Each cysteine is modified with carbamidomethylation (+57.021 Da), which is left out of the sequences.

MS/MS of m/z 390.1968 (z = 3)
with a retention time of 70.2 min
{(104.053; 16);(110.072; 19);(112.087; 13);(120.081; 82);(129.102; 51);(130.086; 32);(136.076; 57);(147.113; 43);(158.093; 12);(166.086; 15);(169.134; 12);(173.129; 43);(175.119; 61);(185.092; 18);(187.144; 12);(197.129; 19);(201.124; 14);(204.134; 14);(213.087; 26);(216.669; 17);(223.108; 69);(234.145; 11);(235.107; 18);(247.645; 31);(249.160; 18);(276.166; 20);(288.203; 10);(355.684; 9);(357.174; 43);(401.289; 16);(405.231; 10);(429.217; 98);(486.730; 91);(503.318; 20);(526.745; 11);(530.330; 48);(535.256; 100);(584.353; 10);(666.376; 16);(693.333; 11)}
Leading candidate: VPDFSEYRR - 99%
Modified residues: none
Theoretical neutral mass: 1167.5673 Da
Error: +1.1 ppm
Share of listed intensity explained: 58%
Bonds covered: 6 of 8
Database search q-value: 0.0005
Precursor neutral mass: 1167.569 Da
Residues the ladder does not order: S5-E6, Y7-R8
Assigned peaks:
ion	m/z
imm. R-NH3	112.087
imm. F	120.081
imm. Y	136.076
y1-NH3	158.093
a2	169.134
y1	175.119
int PD-CO	185.092
b2	197.129
int PD	213.087
int FS	235.107
y3++	247.645
y5++	355.684
y8+++	357.174
y6++	429.217
y7++	486.730
y8-NH3++	526.745
y8++	535.256
y5-NH3	693.333

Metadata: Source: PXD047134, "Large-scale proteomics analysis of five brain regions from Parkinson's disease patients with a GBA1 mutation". Sample source (organism): Homo sapiens. Sample conditions: material: brain tissue; clinical group: control. Digestion was done with trypsin. Instrument: Q Exactive HF, HCD.